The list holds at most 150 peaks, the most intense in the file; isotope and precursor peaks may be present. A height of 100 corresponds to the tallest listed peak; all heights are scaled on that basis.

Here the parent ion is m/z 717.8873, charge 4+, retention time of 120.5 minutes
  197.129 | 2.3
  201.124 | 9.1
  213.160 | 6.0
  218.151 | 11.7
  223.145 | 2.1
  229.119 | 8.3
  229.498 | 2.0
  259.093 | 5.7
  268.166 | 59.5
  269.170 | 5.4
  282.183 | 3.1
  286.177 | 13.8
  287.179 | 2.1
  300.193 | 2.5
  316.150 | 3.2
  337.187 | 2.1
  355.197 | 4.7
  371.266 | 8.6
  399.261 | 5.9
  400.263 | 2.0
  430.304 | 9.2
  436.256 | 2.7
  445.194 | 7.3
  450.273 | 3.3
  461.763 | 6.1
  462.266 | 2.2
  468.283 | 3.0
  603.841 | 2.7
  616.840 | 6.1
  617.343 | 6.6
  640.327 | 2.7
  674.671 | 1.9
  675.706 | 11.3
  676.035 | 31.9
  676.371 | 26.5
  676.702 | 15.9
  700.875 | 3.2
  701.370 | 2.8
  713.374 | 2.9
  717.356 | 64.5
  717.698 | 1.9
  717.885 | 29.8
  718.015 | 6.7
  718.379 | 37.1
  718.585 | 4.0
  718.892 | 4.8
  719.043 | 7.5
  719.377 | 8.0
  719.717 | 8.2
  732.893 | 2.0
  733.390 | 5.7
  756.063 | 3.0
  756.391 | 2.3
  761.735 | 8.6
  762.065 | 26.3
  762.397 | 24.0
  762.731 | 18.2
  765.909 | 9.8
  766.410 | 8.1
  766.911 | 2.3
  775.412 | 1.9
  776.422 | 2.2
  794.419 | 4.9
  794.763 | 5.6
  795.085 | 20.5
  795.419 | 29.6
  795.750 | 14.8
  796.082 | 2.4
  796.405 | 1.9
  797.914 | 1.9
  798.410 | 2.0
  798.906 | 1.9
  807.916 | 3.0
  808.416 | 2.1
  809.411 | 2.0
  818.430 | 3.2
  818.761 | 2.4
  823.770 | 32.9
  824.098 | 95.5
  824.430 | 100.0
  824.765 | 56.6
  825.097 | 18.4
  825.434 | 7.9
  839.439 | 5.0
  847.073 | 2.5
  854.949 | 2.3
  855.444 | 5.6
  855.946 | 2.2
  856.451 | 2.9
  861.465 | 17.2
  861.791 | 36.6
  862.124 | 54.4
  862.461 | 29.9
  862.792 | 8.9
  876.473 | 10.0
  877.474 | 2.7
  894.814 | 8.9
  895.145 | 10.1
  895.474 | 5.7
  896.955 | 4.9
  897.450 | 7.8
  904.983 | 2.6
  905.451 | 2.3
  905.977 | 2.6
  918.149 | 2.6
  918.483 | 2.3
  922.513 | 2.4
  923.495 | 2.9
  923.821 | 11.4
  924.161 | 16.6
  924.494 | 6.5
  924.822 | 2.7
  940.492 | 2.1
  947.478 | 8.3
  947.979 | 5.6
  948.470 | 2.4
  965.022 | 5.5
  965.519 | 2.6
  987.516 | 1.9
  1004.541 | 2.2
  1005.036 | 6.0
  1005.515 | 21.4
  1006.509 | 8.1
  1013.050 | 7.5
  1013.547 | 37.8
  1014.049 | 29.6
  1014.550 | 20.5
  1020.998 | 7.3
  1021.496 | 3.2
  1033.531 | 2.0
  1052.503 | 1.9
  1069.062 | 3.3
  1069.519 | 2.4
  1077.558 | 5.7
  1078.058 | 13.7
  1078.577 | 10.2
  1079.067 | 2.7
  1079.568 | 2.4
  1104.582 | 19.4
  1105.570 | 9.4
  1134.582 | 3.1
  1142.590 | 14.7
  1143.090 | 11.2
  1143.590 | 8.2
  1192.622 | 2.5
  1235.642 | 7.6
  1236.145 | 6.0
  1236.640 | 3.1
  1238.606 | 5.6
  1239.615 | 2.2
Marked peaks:
- y2-NH3, 201.124
- internal VI, 213.160
- y2, 218.151
- internal VE, 229.119
- internal EE, 259.093
- b3-H2O, 268.166
- b3-H2O M+1, 269.170
- b3, 286.177
- b3 M+1, 287.179
- y3-NH3, 300.193
- internal SVE, 316.150
- a4, 371.266
- b4, 399.261
- b4 M+1, 400.263
- y4, 430.304
- internal SVEE, 445.194
- b5-H2O, 468.283
- y11++, 616.840
- y11++ M+1, 617.343
- y19+++, 676.035
- y19+++ M+1, 676.371
- y19+++ M+2, 676.702
- parent++++, 717.885
- y21+++, 762.065
- y21+++ M+1, 762.397
- y21+++ M+2, 762.731
- y22+++, 795.085
- y22+++ M+1, 795.419
- y22+++ M+2, 795.750
- y22+++ M+3, 796.082
- y23+++, 824.098
- y23+++ M+1, 824.430
- y23+++ M+2, 824.765
- y23+++ M+3, 825.097
- y24+++, 861.791
- y24+++ M+1, 862.124
- y24+++ M+2, 862.461
- y24+++ M+3, 862.792
- y8, 876.473
- y8 M+1, 877.474
- y25+++, 894.814
- y25+++ M+1, 895.145
- y25+++ M+2, 895.474
- y26+++, 923.821
- y26+++ M+1, 924.161
- y26+++ M+2, 924.494
- y26+++ M+3, 924.822
- b9, 940.492
- y18++, 965.022
- y18++ M+1, 965.519
- y19-H2O++, 1004.541
- y19-NH3++, 1005.036
- y9, 1005.515
- y9 M+1, 1006.509
- y19++, 1013.547
- y19++ M+1, 1014.049
- y19++ M+2, 1014.550
- y20-H2O++, 1069.062
- y20++, 1078.058
- y10, 1104.582
- y21++, 1142.590
- y21++ M+1, 1143.090
- y21++ M+2, 1143.590
- y23++, 1235.642
- y23++ M+1, 1236.145
- y23++ M+2, 1236.640
Top candidate: VSVISVEEPPQ[Deamidated]RSAGVKVETTEDLVAK (prob. 85%) / something unlisted (prob. 15%)
Modified residues: deamidation on Q11
Chemical formula: C124H210N32O45
Share of listed intensity explained: 70%
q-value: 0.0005
Protein's organism: Mus musculus
Observed mass: 2867.520 Da

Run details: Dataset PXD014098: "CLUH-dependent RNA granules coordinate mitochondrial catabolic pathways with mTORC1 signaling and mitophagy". Taxonomy: Mus musculus. Sample conditions: material: primary hepatocytes; genotype: liver-specific Cluh knockout. Cleaved with trypsin. Fragment spectra were generated by HCD and measured on Q Exactive.